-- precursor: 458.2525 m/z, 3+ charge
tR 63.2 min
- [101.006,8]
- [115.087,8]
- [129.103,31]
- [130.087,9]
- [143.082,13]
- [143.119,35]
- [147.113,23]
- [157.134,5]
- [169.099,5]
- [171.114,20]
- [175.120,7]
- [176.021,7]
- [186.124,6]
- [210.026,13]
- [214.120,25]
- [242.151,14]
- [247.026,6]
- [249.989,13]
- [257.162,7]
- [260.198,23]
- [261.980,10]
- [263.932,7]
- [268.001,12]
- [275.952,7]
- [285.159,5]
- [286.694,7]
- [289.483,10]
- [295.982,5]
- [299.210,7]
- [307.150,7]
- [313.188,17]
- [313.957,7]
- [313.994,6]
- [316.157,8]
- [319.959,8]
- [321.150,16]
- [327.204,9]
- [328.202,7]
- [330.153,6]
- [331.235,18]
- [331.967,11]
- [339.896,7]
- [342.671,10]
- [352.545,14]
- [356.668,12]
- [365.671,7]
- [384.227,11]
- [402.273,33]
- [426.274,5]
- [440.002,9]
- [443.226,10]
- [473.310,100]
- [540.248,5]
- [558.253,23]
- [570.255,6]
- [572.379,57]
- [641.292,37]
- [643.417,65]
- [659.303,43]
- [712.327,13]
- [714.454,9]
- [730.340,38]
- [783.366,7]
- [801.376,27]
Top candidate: AGKADDTAAVAAALK
Assignment confidence: very strong
Runners-up: none in contention
Chemical formula: C58H101N17O21 | Mass error: -0.1 ppm | Explained intensity: 77% | Bonds covered: 12 of 14 | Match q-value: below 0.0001 | Residues the ladder does not order: A1-K3
Fragment assignments:
- [101.006,8] (?)
- [115.087,8] (int(AA-CO))
- [129.103,31] (y1-H2O)
- [130.087,9] (y1-NH3)
- [143.082,13] (int(AA))
- [143.119,35] (int(AV-CO))
- [147.113,23] (y1)
- [157.134,5] (?)
- [169.099,5] (?)
- [171.114,20] (int(AV))
- [175.120,7] (?)
- [176.021,7] (?)
- [186.124,6] (int(GK))
- [210.026,13] (?)
- [214.120,25] (int(AAA))
- [242.151,14] (int(AAV))
- [247.026,6] (?)
- [249.989,13] (?)
- [257.162,7] (b3)
- [260.198,23] (y2)
- [261.980,10] (?)
- [263.932,7] (?)
- [268.001,12] (?)
- [275.952,7] (?)
- [285.159,5] (?)
- [286.694,7] (y6^2)
- [289.483,10] (?)
- [295.982,5] (?)
- [299.210,7] (?)
- [307.150,7] (?)
- [313.188,17] (int(AAVA))
- [313.957,7] (?)
- [313.994,6] (?)
- [316.157,8] (?)
- [319.959,8] (?)
- [321.150,16] (b7-H2O^2)
- [327.204,9] (int(AAAL))
- [328.202,7] (b4)
- [330.153,6] (b7^2)
- [331.235,18] (y3)
- [331.967,11] (?)
- [339.896,7] (?)
- [342.671,10] (?)
- [352.545,14] (?)
- [356.668,12] (b8-H2O^2)
- [365.671,7] (b8^2)
- [384.227,11] (?)
- [402.273,33] (y4)
- [426.274,5] (?)
- [440.002,9] (?)
- [443.226,10] (b5)
- [473.310,100] (y5)
- [540.248,5] (b6-H2O)
- [558.253,23] (b6)
- [570.255,6] (?)
- [572.379,57] (y6)
- [641.292,37] (b7-H2O)
- [643.417,65] (y7)
- [659.303,43] (b7)
- [712.327,13] (b8-H2O)
- [714.454,9] (y8)
- [730.340,38] (b8)
- [783.366,7] (b9-H2O)
- [801.376,27] (b9)

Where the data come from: Digested with trypsin. The spectra were recorded on Q Exactive.